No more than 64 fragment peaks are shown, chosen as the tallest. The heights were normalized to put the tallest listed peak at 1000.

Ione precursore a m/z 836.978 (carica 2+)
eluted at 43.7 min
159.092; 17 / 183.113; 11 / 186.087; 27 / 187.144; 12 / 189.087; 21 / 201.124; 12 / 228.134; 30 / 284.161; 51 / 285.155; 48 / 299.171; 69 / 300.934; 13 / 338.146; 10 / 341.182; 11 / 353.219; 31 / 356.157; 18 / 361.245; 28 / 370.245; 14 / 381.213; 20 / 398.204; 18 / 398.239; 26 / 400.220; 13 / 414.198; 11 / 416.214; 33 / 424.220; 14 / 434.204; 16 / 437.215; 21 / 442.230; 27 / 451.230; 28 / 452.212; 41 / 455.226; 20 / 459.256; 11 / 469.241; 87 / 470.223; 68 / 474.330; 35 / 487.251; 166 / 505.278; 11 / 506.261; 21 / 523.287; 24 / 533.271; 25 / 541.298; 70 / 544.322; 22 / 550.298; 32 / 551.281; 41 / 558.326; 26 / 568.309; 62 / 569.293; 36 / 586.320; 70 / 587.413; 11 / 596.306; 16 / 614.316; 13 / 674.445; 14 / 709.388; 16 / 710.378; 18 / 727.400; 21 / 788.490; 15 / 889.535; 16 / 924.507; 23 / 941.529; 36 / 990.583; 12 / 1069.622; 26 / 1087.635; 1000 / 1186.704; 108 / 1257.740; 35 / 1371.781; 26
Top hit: STLNAVPTTNSLLK[+86.0368]K (fairly confident)
Elemental formula: C73H129N19O25; Share of listed intensity explained: 77%; Cleavages seen: 12 of 14; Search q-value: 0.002
Ion assignments: internal SL-18 183.11, internal NA 186.09, b2 189.09, internal SL 201.12, internal LN 228.13, b3-18 284.16, internal NAV 285.16, internal LNA 299.17, y2 361.25, b4-18 398.20, internal LNAV 398.24, internal TLNA 400.22, internal PTTN 414.20, b4 416.21, a5 459.26, b5-18 469.24, b5-17 470.22, y3 474.33, b5 487.25, y9^2+ 544.32, a6 558.33, b6-18 568.31, b6-17 569.29, b6 586.32, y4 587.41, internal PTTNSL 614.32, y5 674.45, y6 788.49, y7 889.54, y8 990.58, y9-18 1069.62, y9 1087.64, y10 1186.70, y11 1257.74, y12 1371.78

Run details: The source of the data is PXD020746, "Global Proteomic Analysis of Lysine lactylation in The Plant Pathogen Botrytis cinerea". Conditions of this sample: organism: Botrytis cinerea; strain: B05.10; material: mycelium; genotype: wild type; medium: YEPD; extract: anti-lactyllysine enriched tryptic peptides. Digestion of the proteins employed trypsin. Spectra were acquired by HCD fragmentation; the instrument was Q Exactive HF.